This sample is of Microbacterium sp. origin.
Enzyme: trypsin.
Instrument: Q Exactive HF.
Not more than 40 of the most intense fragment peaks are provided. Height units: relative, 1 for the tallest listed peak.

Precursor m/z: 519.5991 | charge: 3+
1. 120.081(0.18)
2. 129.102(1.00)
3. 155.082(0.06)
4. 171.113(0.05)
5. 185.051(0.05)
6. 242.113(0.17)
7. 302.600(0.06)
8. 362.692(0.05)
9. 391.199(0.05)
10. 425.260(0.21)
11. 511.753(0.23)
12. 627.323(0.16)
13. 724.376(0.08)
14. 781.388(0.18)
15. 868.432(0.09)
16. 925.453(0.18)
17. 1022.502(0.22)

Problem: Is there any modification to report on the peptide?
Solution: No.

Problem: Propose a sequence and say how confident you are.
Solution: FKGTTPGSGPSDHLR (0.98)

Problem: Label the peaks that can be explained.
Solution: 425.260 [y3], 627.323 [y5], 724.376 [y6], 362.692 [y6++], 781.388 [y7], 391.199 [y7++], 868.432 [y8], 925.453 [y9], 1022.502 [y10], 511.753 [y10++], 155.082 [internal PG], 242.113 [internal PGS], 120.081 [F immonium]

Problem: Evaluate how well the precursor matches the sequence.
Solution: The calculated m/z is 519.5987, so the error is +0.7 ppm.